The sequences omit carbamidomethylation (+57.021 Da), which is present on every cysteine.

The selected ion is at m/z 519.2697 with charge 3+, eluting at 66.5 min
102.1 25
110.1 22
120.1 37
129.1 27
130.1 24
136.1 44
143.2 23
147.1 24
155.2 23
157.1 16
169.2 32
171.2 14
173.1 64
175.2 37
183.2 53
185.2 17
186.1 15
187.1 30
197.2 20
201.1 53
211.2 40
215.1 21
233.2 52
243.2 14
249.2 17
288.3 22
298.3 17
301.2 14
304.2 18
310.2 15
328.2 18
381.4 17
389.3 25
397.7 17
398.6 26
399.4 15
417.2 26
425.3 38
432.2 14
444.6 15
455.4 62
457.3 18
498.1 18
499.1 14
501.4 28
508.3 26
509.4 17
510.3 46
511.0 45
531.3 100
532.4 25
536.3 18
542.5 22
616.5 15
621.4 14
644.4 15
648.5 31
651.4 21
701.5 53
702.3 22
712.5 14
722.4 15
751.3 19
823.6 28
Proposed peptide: AEPIVDTEGINLER
Estimated probability: 99%
Other contenders: nothing close
Elemental formula: C66H110N18O25 | Monoisotopic mass: 1554.7890 Da | Mass error: -1.1 ppm | Intensity explained: 28% | Bonds covered: 8 of 13 | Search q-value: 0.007 | Source protein: Uncharacterized protein (SPN3US_0169, G5DER2) | Protein positions: 787-800 | Order not shown by the fragments: A1-E2, P3-V5, D6-E8
Annotated peaks: 175.2 y1, 304.2 y2, 417.2 y3, 531.3 y4, 644.4 y5, 701.5 y6, 201.1 b2, 510.3 b5, 157.1 y1-H2O, 173.1 a2, 532.4 y4 M+1, 702.3 y6 M+1

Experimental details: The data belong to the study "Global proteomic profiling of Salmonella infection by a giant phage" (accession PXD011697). Sampled organism(s): Salmonella phage SPN3US. Sample conditions: material: cells; medium: M9CA medium with glucose. Digestion of the proteins employed trypsin. Instrument = Orbitrap Fusion Lumos. Expect fragment mass errors of up to 0.5 m/z.